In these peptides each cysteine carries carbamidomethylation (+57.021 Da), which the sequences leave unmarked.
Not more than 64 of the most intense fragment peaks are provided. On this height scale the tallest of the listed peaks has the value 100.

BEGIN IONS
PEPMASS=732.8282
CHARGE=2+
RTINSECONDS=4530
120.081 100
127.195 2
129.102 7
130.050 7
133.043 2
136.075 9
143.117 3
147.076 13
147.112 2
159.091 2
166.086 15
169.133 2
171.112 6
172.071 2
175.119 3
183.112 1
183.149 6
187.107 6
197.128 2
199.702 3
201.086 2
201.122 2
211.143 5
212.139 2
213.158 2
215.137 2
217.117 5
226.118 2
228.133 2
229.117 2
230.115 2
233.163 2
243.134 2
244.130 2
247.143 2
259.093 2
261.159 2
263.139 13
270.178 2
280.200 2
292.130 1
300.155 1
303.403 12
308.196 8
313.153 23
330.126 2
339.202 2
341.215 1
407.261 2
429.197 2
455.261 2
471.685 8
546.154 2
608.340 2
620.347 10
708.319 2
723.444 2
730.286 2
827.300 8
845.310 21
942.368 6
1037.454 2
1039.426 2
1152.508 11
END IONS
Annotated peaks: y1 = 166.086; y2 = 313.153; y5 = 620.347; b2 = 171.112; b3 = 300.155; b4 = 429.197; b7 = 730.286; b8 = 845.310; b9 = 942.368; b10 = 1039.426; b11 = 1152.508; b8-H2O = 827.300; a2 = 143.117; int. PL-CO = 183.149; int. AE = 201.086; int. PL = 211.143; int. LF-CO = 233.163; int. EE = 259.093; int. LF = 261.159; int. PPL = 308.196; int. PPLF = 455.261; immonium F = 120.081
First choice: VAEEADDDPPLFF
Probability: 0.99
PTMs: none
Precursor error: -2.6 ppm
Matched intensity: 62%
Backbone bonds with an ion: 9 of 12
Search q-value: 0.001

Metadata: Cleaved with trypsin. Precursors were fragmented using HCD.